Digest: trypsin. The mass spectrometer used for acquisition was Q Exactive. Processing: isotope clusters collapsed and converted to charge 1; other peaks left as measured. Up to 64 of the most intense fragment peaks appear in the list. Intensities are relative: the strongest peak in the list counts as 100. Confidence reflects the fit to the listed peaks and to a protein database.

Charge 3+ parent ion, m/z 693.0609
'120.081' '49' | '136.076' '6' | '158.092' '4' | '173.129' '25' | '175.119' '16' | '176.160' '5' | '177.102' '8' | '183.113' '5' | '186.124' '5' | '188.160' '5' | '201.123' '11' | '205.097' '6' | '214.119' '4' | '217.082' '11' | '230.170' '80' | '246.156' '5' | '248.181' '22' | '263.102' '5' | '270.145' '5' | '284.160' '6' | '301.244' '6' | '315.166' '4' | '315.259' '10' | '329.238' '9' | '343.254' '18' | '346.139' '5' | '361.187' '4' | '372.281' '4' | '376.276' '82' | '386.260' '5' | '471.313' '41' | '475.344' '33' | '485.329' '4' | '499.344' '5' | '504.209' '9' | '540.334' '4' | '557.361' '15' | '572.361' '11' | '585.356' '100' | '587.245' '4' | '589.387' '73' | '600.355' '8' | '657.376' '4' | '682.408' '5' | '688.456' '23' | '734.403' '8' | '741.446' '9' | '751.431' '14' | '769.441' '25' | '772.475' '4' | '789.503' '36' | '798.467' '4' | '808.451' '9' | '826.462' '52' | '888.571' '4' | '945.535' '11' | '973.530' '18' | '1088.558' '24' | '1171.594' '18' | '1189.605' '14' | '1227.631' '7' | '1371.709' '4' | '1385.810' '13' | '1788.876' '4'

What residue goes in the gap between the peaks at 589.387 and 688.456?
Observed 99.069, residue mass 99.068, matched to valine (V).

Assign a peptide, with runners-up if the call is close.
[TMT6plex]-LQNPSGFDTVTVNVK[TMT6plex] - 99%

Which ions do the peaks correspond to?
376.276 [y1] | 475.344 [y2] | 589.387 [y3] | 688.456 [y4] | 789.503 [y5] | 888.571 [y6] | 343.254 [b1] | 471.313 [b2] | 585.356 [b3] | 682.408 [b4] | 769.441 [b5] | 826.462 [b6] | 973.530 [b7] | 1088.558 [b8] | 1189.605 [b9] | 572.361 [y3-NH3] | 772.475 [y5-NH3] | 751.431 [b5-H2O] | 808.451 [b6-H2O] | 1171.594 [b9-H2O] | 1371.709 [b11-H2O] | 315.259 [a1] | 557.361 [a3] | 741.446 [a5] | 798.467 [a6] | 945.535 [a7] | 173.129 [int(TV-CO)] | 177.102 [int(GF-CO)] | 183.113 [int(TV-H2O)] | 186.124 [int(VN-CO)] | 201.123 [int(TV)] | 205.097 [int(GF)] | 214.119 [int(VN)] | 217.082 [int(DT)] | 263.102 [int(FD)] | 315.166 [int(TVN)] | 504.209 [int(PSGFD)] | 120.081 [immonium F] | 230.170 [intact tag]

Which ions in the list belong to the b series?
b1, b2, b3, b4, b5, b6, b7, b8 and b9.

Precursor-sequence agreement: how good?
The calculated m/z equals 693.0613; accordingly, the error equals -0.6 ppm.

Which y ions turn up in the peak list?
y1, y2, y3, y4, y5 and y6.